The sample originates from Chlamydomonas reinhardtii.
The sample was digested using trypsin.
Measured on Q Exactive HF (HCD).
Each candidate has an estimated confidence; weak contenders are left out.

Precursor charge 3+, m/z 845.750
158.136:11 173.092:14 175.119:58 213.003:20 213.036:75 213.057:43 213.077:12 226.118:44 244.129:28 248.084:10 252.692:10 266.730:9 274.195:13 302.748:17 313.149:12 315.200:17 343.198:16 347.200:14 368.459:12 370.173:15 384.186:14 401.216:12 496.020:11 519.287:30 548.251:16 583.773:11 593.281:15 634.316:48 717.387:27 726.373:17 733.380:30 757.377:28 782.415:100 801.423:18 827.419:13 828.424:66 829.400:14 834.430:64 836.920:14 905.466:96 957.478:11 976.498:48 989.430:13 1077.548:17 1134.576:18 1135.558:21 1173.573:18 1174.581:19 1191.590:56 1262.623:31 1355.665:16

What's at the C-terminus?
R, arginine.

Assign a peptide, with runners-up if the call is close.
#1 ATAVSGPAASGSSSAAAGGTAATVDTATAR (very high, 99%)

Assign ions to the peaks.
ion	m/z
y1	175.119
y3	347.200
y5	519.287
y6	634.316
y7	733.380
y8	834.430
y9	905.466
y10	976.498
y11	1077.548
y12	1134.576
y13	1191.590
y14	1262.623
b2	173.092
b3	244.129
b4	343.198
b9	726.373
b12	957.478
y4-NH3	401.216
y13-H2O	1173.573
y13-NH3	1174.581
b3-H2O	226.118
a4	315.200
int SGPA	313.149
int PAASG	384.186

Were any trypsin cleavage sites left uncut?
Zero missed sites.